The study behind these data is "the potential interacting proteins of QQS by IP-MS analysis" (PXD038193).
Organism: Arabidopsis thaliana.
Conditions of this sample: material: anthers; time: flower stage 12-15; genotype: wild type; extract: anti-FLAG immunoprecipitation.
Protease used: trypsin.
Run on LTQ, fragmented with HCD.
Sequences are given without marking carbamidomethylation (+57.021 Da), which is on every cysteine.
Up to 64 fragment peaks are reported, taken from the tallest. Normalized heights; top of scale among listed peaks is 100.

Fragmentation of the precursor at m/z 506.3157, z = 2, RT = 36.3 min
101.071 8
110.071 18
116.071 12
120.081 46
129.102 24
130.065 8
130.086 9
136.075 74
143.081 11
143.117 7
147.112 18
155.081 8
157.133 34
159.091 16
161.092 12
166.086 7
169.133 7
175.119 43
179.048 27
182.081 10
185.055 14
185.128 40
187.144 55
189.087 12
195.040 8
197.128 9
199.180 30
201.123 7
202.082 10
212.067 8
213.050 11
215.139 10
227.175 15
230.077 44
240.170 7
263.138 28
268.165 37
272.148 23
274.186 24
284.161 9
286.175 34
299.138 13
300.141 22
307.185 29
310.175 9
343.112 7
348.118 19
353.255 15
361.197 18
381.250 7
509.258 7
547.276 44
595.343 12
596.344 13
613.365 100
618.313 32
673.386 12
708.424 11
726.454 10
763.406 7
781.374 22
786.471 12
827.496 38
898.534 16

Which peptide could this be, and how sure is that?
IATLPLEVR (almost certain)

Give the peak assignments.
m/z 175.119: y1
m/z 274.186: y2
m/z 613.365: y5
m/z 307.185: y5(2+)
m/z 726.454: y6
m/z 827.496: y7
m/z 898.534: y8
m/z 185.128: b2
m/z 286.175: b3
m/z 596.344: y5-NH3
m/z 268.165: b3-H2O
m/z 381.250: b4-H2O
m/z 157.133: a2

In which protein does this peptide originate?
ATP-citrate synthase alpha chain protein 3 (ACLA-3, O80526), residues 167 to 175; the same sequence is also encoded elsewhere (other genes: 3).